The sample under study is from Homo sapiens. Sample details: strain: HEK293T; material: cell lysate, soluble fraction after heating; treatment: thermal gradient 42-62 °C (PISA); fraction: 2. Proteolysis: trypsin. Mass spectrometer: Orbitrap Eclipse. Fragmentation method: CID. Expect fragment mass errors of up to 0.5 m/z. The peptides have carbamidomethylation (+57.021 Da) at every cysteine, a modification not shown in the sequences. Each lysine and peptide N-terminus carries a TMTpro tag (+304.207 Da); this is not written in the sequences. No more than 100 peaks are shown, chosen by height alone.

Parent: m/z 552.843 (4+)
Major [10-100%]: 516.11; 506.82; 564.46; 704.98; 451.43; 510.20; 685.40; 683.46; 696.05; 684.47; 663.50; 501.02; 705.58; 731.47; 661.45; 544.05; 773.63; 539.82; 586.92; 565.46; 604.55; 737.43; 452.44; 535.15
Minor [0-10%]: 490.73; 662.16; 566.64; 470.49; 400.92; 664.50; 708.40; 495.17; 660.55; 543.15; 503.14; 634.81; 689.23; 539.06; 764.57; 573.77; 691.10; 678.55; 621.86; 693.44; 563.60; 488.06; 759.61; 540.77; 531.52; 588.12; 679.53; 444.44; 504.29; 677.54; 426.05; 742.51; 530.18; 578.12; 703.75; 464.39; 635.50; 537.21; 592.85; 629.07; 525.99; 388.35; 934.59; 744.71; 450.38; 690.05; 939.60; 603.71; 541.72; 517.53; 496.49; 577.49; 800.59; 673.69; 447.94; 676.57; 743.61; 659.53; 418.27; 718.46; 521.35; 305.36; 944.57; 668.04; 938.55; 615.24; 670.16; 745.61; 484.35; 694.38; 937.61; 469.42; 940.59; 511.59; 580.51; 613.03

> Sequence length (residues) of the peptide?
Its length is 11 residues.

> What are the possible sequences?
{"LKEDINSHVIK": "very high"}

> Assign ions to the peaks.
451.43: y1 +K; 564.46: y2 +I; 663.50: y3 +V; 800.59: y4 +H; 418.27: b1 +L; 490.73: b3++ +KE; 604.55: b5++ +DI; 661.45: b6++ +N; 704.98: b7++ +S; 773.63: b8++ +H; 516.11: b8+++; 586.92: b10+++ +VI; 696.05: b7-H2O++; 452.44: y1 isotope; 565.46: y2 isotope; 664.50: y3 isotope

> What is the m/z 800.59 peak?
Peak m/z 800.59 -> y4: the last 4 residues (HVIK), charge 1+.